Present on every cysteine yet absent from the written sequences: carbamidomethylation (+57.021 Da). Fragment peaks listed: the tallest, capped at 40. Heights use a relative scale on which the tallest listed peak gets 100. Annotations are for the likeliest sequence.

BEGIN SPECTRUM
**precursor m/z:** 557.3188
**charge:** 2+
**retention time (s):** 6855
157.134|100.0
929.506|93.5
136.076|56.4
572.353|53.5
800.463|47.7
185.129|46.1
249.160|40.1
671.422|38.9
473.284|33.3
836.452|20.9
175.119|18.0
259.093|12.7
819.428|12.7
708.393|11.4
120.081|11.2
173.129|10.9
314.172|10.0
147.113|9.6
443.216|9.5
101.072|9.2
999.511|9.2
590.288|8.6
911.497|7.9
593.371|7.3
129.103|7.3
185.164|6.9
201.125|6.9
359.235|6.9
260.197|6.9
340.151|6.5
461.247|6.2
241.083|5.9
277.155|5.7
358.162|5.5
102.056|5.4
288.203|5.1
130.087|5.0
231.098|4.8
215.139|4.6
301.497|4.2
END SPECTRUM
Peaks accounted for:
175.12	y_1 +R
288.20	y_2 +L
473.28	y_4 +NA
572.35	y_5 +V
671.42	y_6 +V
800.46	y_7 +E
929.51	y_8 +E
185.13	b_2 +AI
314.17	b_3 +E
443.22	b_4 +E
911.50	y_8-H2O
157.13	a_2
231.10	internal EE-CO
241.08	internal EE-H2O
259.09	internal EE
340.15	internal EEV-H2O
358.16	internal EEV
102.06	E immonium
Proposed sequence: AIEEVVNALR (0.99)
PTMs: none
Formula: C48H84N14O16
Calculated mass: 1112.6190 Da
Mass error: +3.7 ppm
Matched intensity: 65%
Source protein: N-acetylneuraminic acid phosphatase (NANP, A0A8V0XSR2)
Position in protein: 27-36
Observed mass: 1112.623 Da

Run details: The sample: organism: Gallus gallus; fraction: high-pH fraction 7. Cleavage enzyme: trypsin. The instrument in this experiment was Q Exactive; ions were fragmented by HCD.